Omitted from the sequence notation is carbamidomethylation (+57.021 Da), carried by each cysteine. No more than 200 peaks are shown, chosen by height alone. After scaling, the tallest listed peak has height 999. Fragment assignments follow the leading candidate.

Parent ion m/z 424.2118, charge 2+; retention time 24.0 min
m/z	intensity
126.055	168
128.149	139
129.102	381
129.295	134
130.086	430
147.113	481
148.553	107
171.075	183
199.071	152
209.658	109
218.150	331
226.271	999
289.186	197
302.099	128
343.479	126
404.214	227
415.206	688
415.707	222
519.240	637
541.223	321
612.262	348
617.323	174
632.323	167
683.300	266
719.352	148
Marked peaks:
129.102: y1-H2O
130.086: y1-NH3
147.113: y1
218.150: y2
289.186: y3
404.214: y4
415.206: precursor-H2O++
415.707: precursor-H2O++ M+1
541.223: b5-H2O
612.262: b6-H2O
683.300: b7-H2O
Suggested sequence: KADEDAAK, firm, 98%
Modified residues: none
Monoisotopic mass: 846.4083 Da
Mass error: +0.9 ppm
Share of listed intensity explained: 54%
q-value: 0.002
Neutral mass: 846.409 Da
Order taken from the database: K1-E4

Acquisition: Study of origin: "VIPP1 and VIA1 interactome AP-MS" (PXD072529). Organisms in this study: Synechocystis sp. PCC 6803 and Chlamydomonas reinhardtii. Recorded for this sample: extract: co-immunoprecipitation eluate, in-gel trypsin digest. Peptides were generated by digestion with trypsin. Method used for fragmentation: HCD.